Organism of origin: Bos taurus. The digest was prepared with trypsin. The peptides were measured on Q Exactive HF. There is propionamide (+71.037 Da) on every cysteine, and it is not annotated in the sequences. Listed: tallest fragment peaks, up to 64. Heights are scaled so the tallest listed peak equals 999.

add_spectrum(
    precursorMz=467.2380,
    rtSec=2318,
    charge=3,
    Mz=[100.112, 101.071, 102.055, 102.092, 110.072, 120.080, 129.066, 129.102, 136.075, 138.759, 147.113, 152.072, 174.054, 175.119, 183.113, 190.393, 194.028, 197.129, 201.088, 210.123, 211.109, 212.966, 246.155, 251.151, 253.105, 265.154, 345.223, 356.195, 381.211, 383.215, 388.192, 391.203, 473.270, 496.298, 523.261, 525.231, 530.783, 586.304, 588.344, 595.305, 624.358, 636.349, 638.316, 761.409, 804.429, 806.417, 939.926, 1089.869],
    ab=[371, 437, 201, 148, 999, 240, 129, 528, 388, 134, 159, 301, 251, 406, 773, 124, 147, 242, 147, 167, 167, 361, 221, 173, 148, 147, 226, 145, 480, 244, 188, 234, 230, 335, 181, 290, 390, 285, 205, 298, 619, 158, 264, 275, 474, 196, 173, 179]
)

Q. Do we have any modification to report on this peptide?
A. Yes, list cyclisation to pyroglutamate on the N-terminus.

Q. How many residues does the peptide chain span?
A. 12 residues.

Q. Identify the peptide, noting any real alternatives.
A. [Gln->pyro-Glu]-QVEDALHQLHAR [strong, 90%]

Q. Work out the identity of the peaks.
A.
- y1, 175.119
- y2, 246.155
- y3, 383.215
- y4, 496.298
- y5, 624.358
- y6, 761.409
- y6^2, 381.211
- y8^2, 473.270
- y9^2, 530.783
- y10^2, 595.305
- b2, 211.109
- y10-H2O^2, 586.304
- a2, 183.113
- int(LH), 251.151
- Imm-Q, 101.071
- Imm-E, 102.055
- Imm-H, 110.072

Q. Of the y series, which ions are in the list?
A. y1, y2, y3, y4, y5, y6, y8, y9 and y10.

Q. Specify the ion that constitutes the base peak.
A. At m/z 110.072: Imm-H, corresponding to the immonium ion of histidine.

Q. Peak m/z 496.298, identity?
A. For m/z 496.298, the assignment is y4: the last 4 residues (LHAR), charge 1+.

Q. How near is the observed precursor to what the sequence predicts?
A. Referenced to the computed m/z of 467.2407, the error is -5.9 ppm.